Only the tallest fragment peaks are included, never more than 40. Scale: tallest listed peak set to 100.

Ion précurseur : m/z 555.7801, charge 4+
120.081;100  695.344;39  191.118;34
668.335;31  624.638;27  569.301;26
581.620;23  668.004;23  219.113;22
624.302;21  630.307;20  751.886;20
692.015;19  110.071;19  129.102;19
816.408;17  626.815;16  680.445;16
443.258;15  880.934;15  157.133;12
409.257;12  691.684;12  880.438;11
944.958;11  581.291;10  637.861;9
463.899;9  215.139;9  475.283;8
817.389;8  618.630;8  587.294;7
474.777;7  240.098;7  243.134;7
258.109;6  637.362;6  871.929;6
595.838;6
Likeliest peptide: FAIEQEIHDHDMVRLNPR (0.99)
Molecular formula: C96H150N30O29S
Calculated mass: 2219.0906 Da
Error: +0.3 ppm
Bond coverage: 10 of 17
Source protein: Non-specific serine/threonine protein kinase (Amuc_1769, B2UMN1)
Protein positions: 139-156
Protein's organism: Akkermansia muciniphila
Order taken from the database: H10-D11, M12-R18
Peak annotations: {"imm(H)": 110.071, "imm(F)": 120.081, "a2": 191.118, "int IE-28": 215.139, "b2": 219.113, "int EQ-18": 240.098, "int IE": 243.134, "int EQ": 258.109, "y7^2": 443.258, "y11^3": 463.899, "y9^2": 569.301, "y14^3": 587.294, "y10^2": 626.815, "y15^3": 630.307, "y16^3": 668.004, "y16^3 13C": 668.335, "y17^3": 691.684, "y17^3 13C": 692.015, "y11^2": 695.344, "y12^2": 751.886, "y13^2": 816.408, "y14-17^2": 871.929, "y14^2": 880.438, "y14^2 13C": 880.934, "y15^2": 944.958}

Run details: The specimen is from Akkermansia muciniphila ATCC BAA-835. Digested with trypsin. Instrument: Orbitrap Exploris 480 (fragmentation by HCD).